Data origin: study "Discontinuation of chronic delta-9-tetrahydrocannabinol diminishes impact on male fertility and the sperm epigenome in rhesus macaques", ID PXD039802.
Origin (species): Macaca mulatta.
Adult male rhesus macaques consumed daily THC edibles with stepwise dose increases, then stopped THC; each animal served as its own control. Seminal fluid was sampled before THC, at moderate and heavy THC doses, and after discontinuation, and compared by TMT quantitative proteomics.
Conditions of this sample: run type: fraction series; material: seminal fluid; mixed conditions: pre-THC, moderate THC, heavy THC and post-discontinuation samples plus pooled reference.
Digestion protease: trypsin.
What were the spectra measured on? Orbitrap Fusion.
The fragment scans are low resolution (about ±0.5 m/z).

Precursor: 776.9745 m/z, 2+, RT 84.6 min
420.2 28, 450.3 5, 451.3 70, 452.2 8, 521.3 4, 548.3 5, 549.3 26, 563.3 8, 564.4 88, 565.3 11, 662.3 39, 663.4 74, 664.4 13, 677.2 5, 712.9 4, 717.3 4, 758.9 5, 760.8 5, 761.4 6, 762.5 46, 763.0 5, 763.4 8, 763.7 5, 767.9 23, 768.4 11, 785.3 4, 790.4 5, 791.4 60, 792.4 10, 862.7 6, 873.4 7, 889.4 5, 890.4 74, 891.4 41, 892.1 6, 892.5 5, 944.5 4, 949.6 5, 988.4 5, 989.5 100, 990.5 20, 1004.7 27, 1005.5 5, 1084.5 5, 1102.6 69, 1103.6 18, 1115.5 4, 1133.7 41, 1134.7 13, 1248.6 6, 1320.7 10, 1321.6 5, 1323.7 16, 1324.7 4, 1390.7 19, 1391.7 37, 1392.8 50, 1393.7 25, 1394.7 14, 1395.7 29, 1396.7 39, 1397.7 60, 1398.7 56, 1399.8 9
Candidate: [TMTpro]-DELEVVLK[TMTpro] (0.99)
Formula: C58[13C]14H123N11[15N]4O21
Precursor mass error: -1.6 ppm
Intensity explained: 61%
Bond coverage: 7 of 7
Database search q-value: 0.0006
Taxon: Macaca mulatta
Neutral mass: 1551.934 Da
Fragment annotation: 420.2 (b1) | 451.3 (y1) | 452.2 (y1 M+1) | 521.3 (a2) | 549.3 (b2) | 564.4 (y2) | 565.3 (y2 M+1) | 662.3 (b3) | 663.4 (y3) | 664.4 (y3 M+1) | 762.5 (y4) | 767.9 (p-H2O 2+) | 791.4 (b4) | 792.4 (b4 M+1) | 890.4 (b5) | 989.5 (b6) | 990.5 (b6 M+1) | 1004.7 (y6) | 1005.5 (y6 M+1) | 1084.5 (b7-H2O) | 1102.6 (b7) | 1103.6 (b7 M+1) | 1133.7 (y7) | 1134.7 (y7 M+1)